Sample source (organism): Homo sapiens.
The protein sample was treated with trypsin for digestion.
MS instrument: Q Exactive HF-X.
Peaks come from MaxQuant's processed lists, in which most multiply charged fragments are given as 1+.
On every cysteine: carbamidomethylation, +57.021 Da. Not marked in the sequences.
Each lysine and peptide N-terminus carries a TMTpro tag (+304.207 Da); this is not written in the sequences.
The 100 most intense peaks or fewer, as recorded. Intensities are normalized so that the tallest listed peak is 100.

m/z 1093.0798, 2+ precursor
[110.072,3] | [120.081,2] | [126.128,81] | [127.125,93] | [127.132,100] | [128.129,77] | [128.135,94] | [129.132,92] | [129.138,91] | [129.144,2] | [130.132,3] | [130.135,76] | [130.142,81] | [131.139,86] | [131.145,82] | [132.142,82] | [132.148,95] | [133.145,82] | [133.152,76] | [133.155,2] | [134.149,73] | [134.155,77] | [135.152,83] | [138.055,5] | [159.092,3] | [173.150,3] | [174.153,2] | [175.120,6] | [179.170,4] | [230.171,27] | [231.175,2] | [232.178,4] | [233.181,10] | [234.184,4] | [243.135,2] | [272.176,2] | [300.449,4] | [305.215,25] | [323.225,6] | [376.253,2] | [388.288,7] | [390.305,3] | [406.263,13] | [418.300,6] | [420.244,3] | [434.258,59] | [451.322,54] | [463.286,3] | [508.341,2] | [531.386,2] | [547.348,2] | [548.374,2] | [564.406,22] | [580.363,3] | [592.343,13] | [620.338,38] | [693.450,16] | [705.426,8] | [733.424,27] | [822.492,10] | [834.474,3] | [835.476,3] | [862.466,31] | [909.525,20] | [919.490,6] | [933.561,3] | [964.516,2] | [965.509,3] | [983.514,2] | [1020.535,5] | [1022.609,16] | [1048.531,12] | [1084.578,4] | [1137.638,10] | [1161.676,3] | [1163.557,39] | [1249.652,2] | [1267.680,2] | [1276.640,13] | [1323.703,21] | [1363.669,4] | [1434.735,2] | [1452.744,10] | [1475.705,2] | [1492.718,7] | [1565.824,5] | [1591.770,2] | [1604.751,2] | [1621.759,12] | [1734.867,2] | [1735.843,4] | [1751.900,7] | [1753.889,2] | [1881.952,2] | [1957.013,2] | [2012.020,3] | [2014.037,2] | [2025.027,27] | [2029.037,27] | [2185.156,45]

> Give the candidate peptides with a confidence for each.
EWLEGEDLSEELK
How sure: 99%

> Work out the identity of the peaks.
126.128 -> tag reporter; 127.125 -> tag reporter; 127.132 -> tag reporter; 128.129 -> tag reporter; 128.135 -> tag reporter; 129.132 -> tag reporter; 129.138 -> tag reporter; 129.144 -> tag reporter; 130.132 -> tag reporter; 130.135 -> tag reporter; 130.142 -> tag reporter; 131.139 -> tag reporter; 131.145 -> tag reporter; 132.142 -> tag reporter; 132.148 -> tag reporter; 133.145 -> tag reporter; 133.152 -> tag reporter; 133.155 -> tag reporter; 134.149 -> tag reporter; 134.155 -> tag reporter; 135.152 -> tag reporter; 159.092 -> imm. W; 243.135 -> LE internal; 305.215 -> tag ion; 406.263 -> a1; 434.258 -> b1; 451.322 -> y1; 564.406 -> y2; 592.343 -> a2; 620.338 -> b2; 693.450 -> y3; 705.426 -> a3; 733.424 -> b3; 822.492 -> y4; 834.474 -> a4; 835.476 -> a4 iso1; 862.466 -> b4; 909.525 -> y5; 919.490 -> b5; 1020.535 -> a6; 1022.609 -> y6; 1048.531 -> b6; 1084.578 -> parent-17^2+; 1137.638 -> y7; 1163.557 -> b7; 1249.652 -> y8-17; 1276.640 -> b8; 1323.703 -> y9; 1363.669 -> b9; 1434.735 -> y10-18; 1452.744 -> y10; 1492.718 -> b10; 1565.824 -> y11; 1621.759 -> b11; 1751.900 -> y12; 2185.156 -> parent

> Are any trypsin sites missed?
No missed cleavages.

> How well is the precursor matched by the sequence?
m/z calculated: 1093.0796. Resulting error: +0.1 ppm.

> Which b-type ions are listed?
b1, b2, b3, b4, b5, b6, b7, b8, b9, b10 and b11.

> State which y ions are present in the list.
y1, y2, y3, y4, y5, y6, y7, y9, y10, y11 and y12.